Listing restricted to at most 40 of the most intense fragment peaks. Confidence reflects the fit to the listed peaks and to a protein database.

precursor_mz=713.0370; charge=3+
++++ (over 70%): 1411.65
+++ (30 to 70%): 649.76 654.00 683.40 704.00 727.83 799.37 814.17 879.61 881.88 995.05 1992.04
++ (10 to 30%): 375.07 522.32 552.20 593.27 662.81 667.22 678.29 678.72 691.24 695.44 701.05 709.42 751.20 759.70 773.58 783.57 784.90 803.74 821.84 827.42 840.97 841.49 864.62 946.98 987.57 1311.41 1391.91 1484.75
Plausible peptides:
1) EVDILIVGGGMAAC[+57.0215]GTAFEVK	90%
Modifications: carbamidomethylation on C14
Molecular formula: C93H153N23O30S2
Precursor mass error: +13.9 ppm
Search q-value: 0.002
Protein match: AprA (aprA, A6YCU3)
Neutral mass: 2136.089 Da
Fragment assignments: b17-H2O++ (799.37), y15++ (727.83), y13++ (649.76), b18++ (881.88), b6 (683.40), y17++ (840.97), y7 (751.20), b5-H2O (552.20), y14++ (678.29), y5 (593.27), y4 (522.32), y3 (375.07)

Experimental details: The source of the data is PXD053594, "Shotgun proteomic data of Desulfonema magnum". The sample was sourced from Desulfonema magnum str. Montpellier. Recorded for this sample: material: cells; medium: p-cresol; extract: whole-cell lysate, in-solution tryptic digest (shotgun). The protease used was trypsin. Instrument | Bruker Daltonics amaZon series. Fragments were measured at unit resolution, so match them within 0.5 m/z.